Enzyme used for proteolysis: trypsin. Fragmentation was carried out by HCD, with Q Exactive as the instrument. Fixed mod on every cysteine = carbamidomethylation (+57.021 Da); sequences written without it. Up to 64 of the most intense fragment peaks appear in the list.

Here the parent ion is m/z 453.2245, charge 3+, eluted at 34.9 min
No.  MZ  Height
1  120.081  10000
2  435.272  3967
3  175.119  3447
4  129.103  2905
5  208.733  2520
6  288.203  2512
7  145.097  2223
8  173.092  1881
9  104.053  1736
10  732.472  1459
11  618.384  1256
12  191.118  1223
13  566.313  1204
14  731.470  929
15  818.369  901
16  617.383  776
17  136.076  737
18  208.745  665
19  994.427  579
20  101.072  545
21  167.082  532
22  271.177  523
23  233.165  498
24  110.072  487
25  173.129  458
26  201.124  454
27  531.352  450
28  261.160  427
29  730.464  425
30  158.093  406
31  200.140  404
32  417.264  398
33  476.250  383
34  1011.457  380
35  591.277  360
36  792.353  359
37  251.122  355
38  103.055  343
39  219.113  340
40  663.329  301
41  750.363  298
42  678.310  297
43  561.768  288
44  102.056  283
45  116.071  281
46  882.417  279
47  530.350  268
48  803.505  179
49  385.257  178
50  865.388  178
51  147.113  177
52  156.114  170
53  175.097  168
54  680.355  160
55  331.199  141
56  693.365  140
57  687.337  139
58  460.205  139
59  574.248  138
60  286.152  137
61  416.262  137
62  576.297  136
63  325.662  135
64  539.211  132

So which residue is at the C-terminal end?
Arginine, symbol R.

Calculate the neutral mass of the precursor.
It is 1356.652 Da, since (m/z − 1.00728) × 3 gives that value.

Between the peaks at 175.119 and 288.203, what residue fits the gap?
For a gap of 113.084, the match is leucine or isoleucine (L/I), with residue mass 113.084.

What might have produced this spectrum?
1. FAKEDSNMFLR	99%

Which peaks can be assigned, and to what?
immonium E 102.056, immonium M 104.053, immonium F 120.081, y1-NH3 158.093, y1 175.119, a2 191.118, internal-AK 200.140, b2 219.113, internal-FL-CO 233.165, internal-FL 261.160, y2-NH3 271.177, y2 288.203, y3-H2O 417.264, y3 435.272, internal-KEDS 460.205, b4 476.250, y9-NH3^2 561.768, y4 566.313, b5-NH3 574.248, b5 591.277, y5-NH3 663.329, b6 678.310, y5 680.355, y6-NH3 750.363, b7 792.353, y7-NH3 865.388, y7 882.417, y8-NH3 994.427, y8 1011.457